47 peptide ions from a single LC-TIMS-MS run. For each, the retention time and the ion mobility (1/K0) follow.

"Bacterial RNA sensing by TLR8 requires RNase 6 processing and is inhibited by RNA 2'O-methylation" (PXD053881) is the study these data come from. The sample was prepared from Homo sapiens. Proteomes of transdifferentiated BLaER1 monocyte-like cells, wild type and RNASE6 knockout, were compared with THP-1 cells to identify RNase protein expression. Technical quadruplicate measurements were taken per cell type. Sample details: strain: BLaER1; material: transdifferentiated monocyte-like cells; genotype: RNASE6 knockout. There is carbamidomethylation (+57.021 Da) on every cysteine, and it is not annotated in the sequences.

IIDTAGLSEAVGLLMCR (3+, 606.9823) RT 90.2 min; 1/K0 = 0.901
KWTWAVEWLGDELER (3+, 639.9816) RT 86.7 min; 1/K0 = 0.848
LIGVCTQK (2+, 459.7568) RT 17.1 min; 1/K0 = 0.810
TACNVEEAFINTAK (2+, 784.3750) RT 54.4 min; 1/K0 = 1.016
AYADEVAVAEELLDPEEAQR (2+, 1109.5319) RT 86.8 min; 1/K0 = 1.215
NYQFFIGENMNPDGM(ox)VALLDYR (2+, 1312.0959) RT 89.0 min; 1/K0 = 1.328
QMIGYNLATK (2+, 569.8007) RT 39.3 min; 1/K0 = 0.900
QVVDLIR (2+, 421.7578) RT 37.4 min; 1/K0 = 0.777
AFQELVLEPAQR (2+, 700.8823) RT 58.8 min; 1/K0 = 0.981
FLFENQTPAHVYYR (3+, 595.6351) RT 58.0 min; 1/K0 = 0.879
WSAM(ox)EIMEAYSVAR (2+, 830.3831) RT 76.0 min; 1/K0 = 1.043
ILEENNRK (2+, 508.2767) RT 3.2 min; 1/K0 = 0.818
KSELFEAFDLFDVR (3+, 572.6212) RT 87.4 min; 1/K0 = 0.823
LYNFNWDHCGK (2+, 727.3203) RT 44.6 min; 1/K0 = 0.990
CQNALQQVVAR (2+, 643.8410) RT 32.6 min; 1/K0 = 0.916
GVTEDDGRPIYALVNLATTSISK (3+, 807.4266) RT 86.3 min; 1/K0 = 0.930
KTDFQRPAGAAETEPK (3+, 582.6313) RT 10.6 min; 1/K0 = 0.849
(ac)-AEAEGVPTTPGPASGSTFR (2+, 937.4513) RT 56.4 min; 1/K0 = 1.103
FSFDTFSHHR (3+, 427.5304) RT 35.0 min; 1/K0 = 0.713
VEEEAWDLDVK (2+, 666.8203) RT 54.1 min; 1/K0 = 0.946
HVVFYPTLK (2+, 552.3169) RT 39.2 min; 1/K0 = 0.885
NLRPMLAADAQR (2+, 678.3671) RT 23.6 min; 1/K0 = 0.964
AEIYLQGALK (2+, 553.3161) RT 47.9 min; 1/K0 = 0.855
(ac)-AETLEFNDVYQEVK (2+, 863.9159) RT 80.9 min; 1/K0 = 1.129
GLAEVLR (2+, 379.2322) RT 16.0 min; 1/K0 = 0.755
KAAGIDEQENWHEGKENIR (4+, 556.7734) RT 17.5 min; 1/K0 = 0.846
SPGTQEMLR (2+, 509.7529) RT 15.2 min; 1/K0 = 0.837
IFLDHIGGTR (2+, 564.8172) RT 39.3 min; 1/K0 = 0.881
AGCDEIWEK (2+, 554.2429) RT 27.5 min; 1/K0 = 0.851
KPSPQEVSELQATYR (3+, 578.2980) RT 32.7 min; 1/K0 = 0.852
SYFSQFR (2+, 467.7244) RT 39.5 min; 1/K0 = 0.809
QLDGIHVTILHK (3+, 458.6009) RT 40.8 min; 1/K0 = 0.771
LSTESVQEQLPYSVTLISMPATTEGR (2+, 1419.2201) RT 84.5 min; 1/K0 = 1.378
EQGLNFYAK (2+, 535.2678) RT 34.7 min; 1/K0 = 0.882
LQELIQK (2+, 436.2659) RT 19.9 min; 1/K0 = 0.783
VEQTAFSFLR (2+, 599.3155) RT 65.3 min; 1/K0 = 0.896
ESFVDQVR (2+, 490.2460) RT 28.5 min; 1/K0 = 0.835
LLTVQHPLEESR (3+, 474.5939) RT 29.9 min; 1/K0 = 0.809
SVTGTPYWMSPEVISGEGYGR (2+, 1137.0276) RT 77.6 min; 1/K0 = 1.220
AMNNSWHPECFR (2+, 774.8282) RT 34.1 min; 1/K0 = 1.004
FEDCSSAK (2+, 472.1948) RT 6.1 min; 1/K0 = 0.816
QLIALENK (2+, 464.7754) RT 30.9 min; 1/K0 = 0.807
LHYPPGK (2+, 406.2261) RT 10.2 min; 1/K0 = 0.763
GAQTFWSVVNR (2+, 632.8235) RT 62.0 min; 1/K0 = 0.913
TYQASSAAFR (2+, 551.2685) RT 17.8 min; 1/K0 = 0.871
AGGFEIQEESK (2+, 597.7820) RT 24.1 min; 1/K0 = 0.875
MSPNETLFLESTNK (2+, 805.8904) RT 57.2 min; 1/K0 = 1.023